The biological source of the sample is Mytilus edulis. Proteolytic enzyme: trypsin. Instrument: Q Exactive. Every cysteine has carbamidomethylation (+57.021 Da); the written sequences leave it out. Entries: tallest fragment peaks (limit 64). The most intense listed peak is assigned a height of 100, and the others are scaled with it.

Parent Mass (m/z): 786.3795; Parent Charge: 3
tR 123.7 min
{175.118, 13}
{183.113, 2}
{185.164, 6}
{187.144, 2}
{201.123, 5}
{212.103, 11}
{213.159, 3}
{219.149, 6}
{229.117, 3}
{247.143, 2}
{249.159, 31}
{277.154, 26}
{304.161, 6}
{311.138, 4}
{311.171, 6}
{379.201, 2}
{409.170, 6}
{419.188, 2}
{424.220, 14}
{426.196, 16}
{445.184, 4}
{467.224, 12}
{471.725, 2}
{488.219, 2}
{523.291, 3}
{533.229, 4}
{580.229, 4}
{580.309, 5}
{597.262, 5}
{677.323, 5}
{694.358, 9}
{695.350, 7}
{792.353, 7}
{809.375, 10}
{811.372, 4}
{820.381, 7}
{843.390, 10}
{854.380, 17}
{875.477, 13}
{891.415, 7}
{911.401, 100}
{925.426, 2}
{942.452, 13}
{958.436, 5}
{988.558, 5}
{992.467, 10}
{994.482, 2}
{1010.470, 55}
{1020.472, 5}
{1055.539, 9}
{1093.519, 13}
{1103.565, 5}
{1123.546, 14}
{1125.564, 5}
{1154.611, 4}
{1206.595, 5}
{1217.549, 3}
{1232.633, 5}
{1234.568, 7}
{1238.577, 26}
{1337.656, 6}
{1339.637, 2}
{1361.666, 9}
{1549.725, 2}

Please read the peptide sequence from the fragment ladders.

At charge 3+, a precursor m/z of 786.3795 gives a neutral mass of 2356.117 Da.

The y ions, taken from the C-terminus, build up from water plus a proton (19.018):
y1 175.118: +156.100 = R
y2 304.161: +129.043 = E
y3 467.224: +163.063 = Y
y5 694.358: +227.134 = a gap consistent with A + R, or L/I + N, or Q + V
y6 854.380: +160.022 = C(+57.02)
y7 911.401: +57.021 = G
y8 1010.470: +99.069 = V
y9 1123.546: +113.076 = L/I
y10 1238.577: +115.031 = D
y11 1337.656: +99.079 = V
MH+ minus the last y ion: 1019.47 = residues left unassigned

The b ladder begins at 1.007 (a proton) and is read from the N-terminus:
b2 277.154: +276.147 = a gap consistent with L/I + Y
b3 424.220: +147.066 = F
b4 523.291: +99.071 = V
b5 580.309: +57.018 = G
b7 809.375: +229.066 = a gap consistent with D + N
b9 1020.472: +211.097 = a gap consistent with N + P
b11 1234.568: +214.096 = a gap consistent with D + V

Together the steps give (276.147 Da)FVG(229.066 Da)(211.097 Da)VDLVGC(227.134 Da)YER, with each open stretch written as its mass. L is written for L/I.

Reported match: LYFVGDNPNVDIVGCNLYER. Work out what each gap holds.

- LY: calculated 276.147, observed 276.147
- DN: calculated 229.070, observed 229.066
- PN: calculated 211.096, observed 211.097
- NL: calculated 227.127, observed 227.134
Its calculated mass is 2356.116 Da, and the precursor gives 2356.117.

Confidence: confident
Peaks accounted for: 175.118 y(1); 185.164 int. IV-CO; 201.123 int. DI-CO; 212.103 int. NP; 213.159 int. IV; 219.149 int. FV-CO; 229.117 int. DI; 247.143 int. FV; 249.159 a(2); 277.154 b(2); 304.161 y(2); 311.138 int. YF; 311.171 int. PNV; 419.188 y(6)-NH3^2; 424.220 b(3); 426.196 int. PNVD; 445.184 int. GCNL; 467.224 y(3); 523.291 b(4); 580.309 b(5); 677.323 b(6)-H2O; 694.358 y(5); 792.353 b(7)-NH3; 809.375 b(7); 854.380 y(6); 911.401 y(7); 958.436 y(17)-H2O^2; 992.467 y(8)-H2O; 1010.470 y(8); 1020.472 b(9); 1123.546 y(9); 1217.549 b(11)-NH3; 1234.568 b(11); 1238.577 y(10); 1337.656 y(11)